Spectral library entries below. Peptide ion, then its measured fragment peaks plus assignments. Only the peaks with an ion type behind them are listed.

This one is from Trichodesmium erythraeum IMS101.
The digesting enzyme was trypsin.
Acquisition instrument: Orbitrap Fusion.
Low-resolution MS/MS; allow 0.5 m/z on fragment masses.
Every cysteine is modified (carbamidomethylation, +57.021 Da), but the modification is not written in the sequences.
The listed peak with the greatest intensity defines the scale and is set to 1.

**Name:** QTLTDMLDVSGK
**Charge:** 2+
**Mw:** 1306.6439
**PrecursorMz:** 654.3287
(129.10) 0.55 <y1-H2O>
(147.05) 1.00 <y1>
(204.04) 0.29 <y2>
(212.03) 0.31 <b2-H2O>
(229.93) 0.24 <b2>
(291.08) 0.67 <y3>
(325.13) 0.24 <b3-H2O>
(390.15) 0.45 <y4>
(505.16) 0.37 <y5>
(541.10) 0.25 <b5-H2O>
(618.25) 0.40 <y6>
(749.33) 0.44 <y7>
(750.30) 0.28 <y7 13C>
(864.30) 0.47 <y8>
(865.32) 0.26 <y8 13C>
(900.30) 0.35 <b8-H2O>
(965.40) 0.66 <y9>
(966.29) 0.38 <y9 13C>
(1078.42) 0.36 <y10>
Confidence in the match: 0.99

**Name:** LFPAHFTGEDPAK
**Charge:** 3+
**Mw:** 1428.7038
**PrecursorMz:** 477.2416
(147.05) 0.55 <y1>
(200.09) 0.15 <y2-H2O>
(218.12) 0.16 <y2>
(233.13) 0.82 <a2>
(315.12) 1.00 <y3>
(430.16) 0.14 <y4>
(501.16) 0.24 <y9(2+) or b9(2+)>
(548.22) 0.19 <b5-H2O>
(616.26) 0.21 <y6>
(717.27) 0.30 <y7>
(718.27) 0.15 <y7 13C>
(864.27) 0.39 <y8>
(865.30) 0.23 <y8 13C>
Confidence in the match: 0.99

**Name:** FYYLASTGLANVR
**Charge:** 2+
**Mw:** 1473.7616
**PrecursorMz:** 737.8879
(136.04) 0.78 <Imm-Y>
(175.04) 0.29 <y1>
(283.06) 0.83 <a2>
(311.02) 0.85 <b2>
(442.11) 0.14 <y4-NH3>
(459.17) 0.18 <y4>
(474.11) 0.23 <b3>
(629.24) 0.37 <y6>
(730.32) 0.44 <y7>
(731.34) 0.14 <y7 13C>
(817.36) 1.00 <y8>
(818.37) 0.40 <y8 13C>
(888.34) 0.93 <y9>
(1001.42) 0.36 <y10>
(1087.46) 0.23 <b10>
(1164.51) 0.30 <y11>
(1165.55) 0.25 <y11 13C>
Confidence in the match: 0.99

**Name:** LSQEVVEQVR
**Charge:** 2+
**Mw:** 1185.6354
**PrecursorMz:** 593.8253
(173.18) 0.11 <a2>
(175.22) 0.14 <y1>
(183.20) 0.03 <b2-H2O>
(201.17) 0.09 <b2>
(257.24) 0.03 <y2-NH3>
(274.26) 0.07 <y2>
(311.27) 0.09 <b3-H2O>
(329.18) 0.05 <b3>
(385.23) 0.03 <y3-NH3>
(402.28) 0.22 <y3>
(403.26) 0.03 <y3 13C>
(440.24) 0.03 <b4-H2O>
(458.25) 0.08 <b4>
(484.76) 0.26 <y8-H2O(2+)>
(513.24) 0.04 <y4-H2O>
(514.32) 0.04 <y4-NH3>
(531.31) 0.55 <y4>
(532.27) 0.12 <y4 13C>
(557.26) 0.03 <b5>
(613.32) 0.03 <y5-NH3>
(630.36) 1.00 <y5>
(631.30) 0.27 <y5 13C>
(729.44) 0.89 <y6>
(730.38) 0.28 <y6 13C>
(840.39) 0.08 <y7-H2O>
(858.44) 0.91 <y7>
(859.42) 0.31 <y7 13C>
(969.43) 0.14 <y8-NH3>
(970.44) 0.06 <y8-NH3 13C>
(986.47) 0.23 <y8>
(987.43) 0.10 <y8 13C>
(1073.52) 0.24 <y9>
(1074.48) 0.11 <y9 13C>
Confidence in the match: 0.99